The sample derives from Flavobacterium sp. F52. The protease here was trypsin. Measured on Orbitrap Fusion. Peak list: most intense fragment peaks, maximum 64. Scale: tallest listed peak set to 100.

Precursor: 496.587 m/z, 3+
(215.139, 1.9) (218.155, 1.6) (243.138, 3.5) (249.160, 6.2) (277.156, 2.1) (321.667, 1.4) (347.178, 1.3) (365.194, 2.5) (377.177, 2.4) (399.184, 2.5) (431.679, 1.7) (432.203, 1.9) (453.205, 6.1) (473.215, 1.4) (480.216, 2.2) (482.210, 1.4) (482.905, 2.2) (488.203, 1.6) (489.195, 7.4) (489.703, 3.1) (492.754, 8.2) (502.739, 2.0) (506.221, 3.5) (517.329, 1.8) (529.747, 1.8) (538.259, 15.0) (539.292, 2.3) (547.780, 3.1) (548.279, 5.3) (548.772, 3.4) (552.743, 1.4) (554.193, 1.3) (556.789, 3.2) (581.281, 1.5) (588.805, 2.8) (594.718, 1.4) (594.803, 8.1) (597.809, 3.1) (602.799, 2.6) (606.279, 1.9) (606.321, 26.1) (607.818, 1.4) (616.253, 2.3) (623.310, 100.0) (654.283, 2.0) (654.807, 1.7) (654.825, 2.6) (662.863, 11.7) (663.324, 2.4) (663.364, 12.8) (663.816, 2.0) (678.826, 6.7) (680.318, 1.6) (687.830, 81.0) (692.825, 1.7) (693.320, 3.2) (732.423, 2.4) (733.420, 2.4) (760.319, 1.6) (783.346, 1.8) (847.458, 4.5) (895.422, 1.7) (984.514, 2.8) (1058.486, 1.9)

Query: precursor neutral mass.
It is 1486.739 Da, since (m/z − 1.00728) × 3 gives that value.

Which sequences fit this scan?
#1 IEGIANIRDESDR, 0.99

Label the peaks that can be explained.
215.139: a2+, 243.138: b2+, 377.177: y3+, 488.203: y4-H2O+, 489.195: y4-NH3+, 502.739: y8++, 506.221: y4+, 529.747: y9-NH3++, 538.259: y9++, 547.780: b10-NH3++, 594.803: y10++, 623.310: y11++, 678.826: y12-H2O++, 687.830: y12++, 760.319: y6-NH3+, 1058.486: y9-NH3+